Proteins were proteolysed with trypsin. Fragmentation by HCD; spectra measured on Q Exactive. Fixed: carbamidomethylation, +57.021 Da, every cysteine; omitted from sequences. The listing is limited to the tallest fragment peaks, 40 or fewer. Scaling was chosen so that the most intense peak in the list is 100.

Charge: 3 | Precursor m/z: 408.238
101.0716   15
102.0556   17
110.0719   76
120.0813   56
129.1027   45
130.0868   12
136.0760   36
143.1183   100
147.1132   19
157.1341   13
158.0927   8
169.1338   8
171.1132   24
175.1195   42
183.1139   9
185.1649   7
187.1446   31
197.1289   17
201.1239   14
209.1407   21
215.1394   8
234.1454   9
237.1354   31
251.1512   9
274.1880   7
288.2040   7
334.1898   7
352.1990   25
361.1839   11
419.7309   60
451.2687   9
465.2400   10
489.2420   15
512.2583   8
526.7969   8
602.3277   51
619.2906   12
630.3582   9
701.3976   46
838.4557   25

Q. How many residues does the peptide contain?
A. 11 amino acid residues.

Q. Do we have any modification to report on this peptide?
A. The answer is no.

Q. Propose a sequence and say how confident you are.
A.
1) AVTIHVLQGER [confident]

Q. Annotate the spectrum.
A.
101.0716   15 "imm(Q)"
102.0556   17 "imm(E)"
110.0719   76 "imm(H)"
120.0813   56 "unassigned"
129.1027   45 "unassigned"
130.0868   12 "unassigned"
136.0760   36 "unassigned"
143.1183   100 "a2"
147.1132   19 "unassigned"
157.1341   13 "unassigned"
158.0927   8 "y1-NH3"
169.1338   8 "unassigned"
171.1132   24 "b2"
175.1195   42 "y1"
183.1139   9 "VT-H2O internal"
185.1649   7 "unassigned"
187.1446   31 "TI-CO internal"
197.1289   17 "TI-H2O internal"
201.1239   14 "VT internal"
209.1407   21 "HV-CO internal"
215.1394   8 "TI internal"
234.1454   9 "unassigned"
237.1354   31 "HV internal"
251.1512   9 "IH internal"
274.1880   7 "unassigned"
288.2040   7 "unassigned"
334.1898   7 "TIH-H2O internal"
352.1990   25 "TIH internal"
361.1839   11 "y3"
419.7309   60 "y7^2"
451.2687   9 "b9-H2O^2"
465.2400   10 "unassigned"
489.2420   15 "y4"
512.2583   8 "unassigned"
526.7969   8 "y9^2"
602.3277   51 "y5"
619.2906   12 "unassigned"
630.3582   9 "unassigned"
701.3976   46 "y6"
838.4557   25 "y7"

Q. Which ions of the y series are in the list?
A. y1, y3, y4, y5, y6, y7 and y9.